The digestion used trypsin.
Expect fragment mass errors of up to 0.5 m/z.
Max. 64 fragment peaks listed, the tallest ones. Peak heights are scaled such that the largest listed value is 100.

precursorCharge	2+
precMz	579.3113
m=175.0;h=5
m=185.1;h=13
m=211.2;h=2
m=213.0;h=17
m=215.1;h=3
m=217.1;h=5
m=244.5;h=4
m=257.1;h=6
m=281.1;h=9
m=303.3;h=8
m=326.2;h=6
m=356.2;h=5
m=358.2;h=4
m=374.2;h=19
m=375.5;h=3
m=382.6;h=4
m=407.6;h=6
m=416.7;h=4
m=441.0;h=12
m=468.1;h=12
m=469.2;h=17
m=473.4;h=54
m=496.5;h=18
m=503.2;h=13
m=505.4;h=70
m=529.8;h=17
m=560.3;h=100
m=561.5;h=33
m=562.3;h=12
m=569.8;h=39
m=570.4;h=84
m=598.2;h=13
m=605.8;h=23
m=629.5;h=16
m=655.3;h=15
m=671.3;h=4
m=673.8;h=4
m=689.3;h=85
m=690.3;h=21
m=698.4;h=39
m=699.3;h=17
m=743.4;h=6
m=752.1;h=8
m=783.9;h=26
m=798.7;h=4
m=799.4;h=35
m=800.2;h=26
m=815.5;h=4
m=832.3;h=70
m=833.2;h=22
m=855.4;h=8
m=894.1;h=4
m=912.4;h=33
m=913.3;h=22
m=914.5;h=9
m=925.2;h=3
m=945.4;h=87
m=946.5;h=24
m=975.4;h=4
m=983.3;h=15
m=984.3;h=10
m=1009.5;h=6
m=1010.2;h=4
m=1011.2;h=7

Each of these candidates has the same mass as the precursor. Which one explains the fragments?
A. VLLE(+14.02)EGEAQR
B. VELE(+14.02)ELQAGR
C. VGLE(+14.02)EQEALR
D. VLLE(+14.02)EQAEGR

VLLE(+14.02)EGEAQR, option A. The b and y ions that match come to 20 for A, 6 for B, 4 for C and 14 for D.

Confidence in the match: very likely
What each peak is: y(1) (175.0) | a(2) (185.1) | b(2) (213.0) | y(2) (303.3) | b(3) (326.2) | y(3)-H2O (356.2) | y(3) (374.2) | y(7)²⁺ (416.7) | b(4) (469.2) | y(8)²⁺ (473.4) | y(4) (503.2) | y(9)²⁺ (529.8) | y(5) (560.3) | y(5)+i (561.5) | parent-H2O²⁺ (570.4) | b(5) (598.2) | b(6) (655.3) | y(6)-H2O (671.3) | y(6) (689.3) | y(6)+i (690.3) | y(7) (832.3) | y(7)+i (833.2) | b(8) (855.4) | y(8) (945.4) | y(8)+i (946.5) | b(9) (983.3) | b(9)+i (984.3)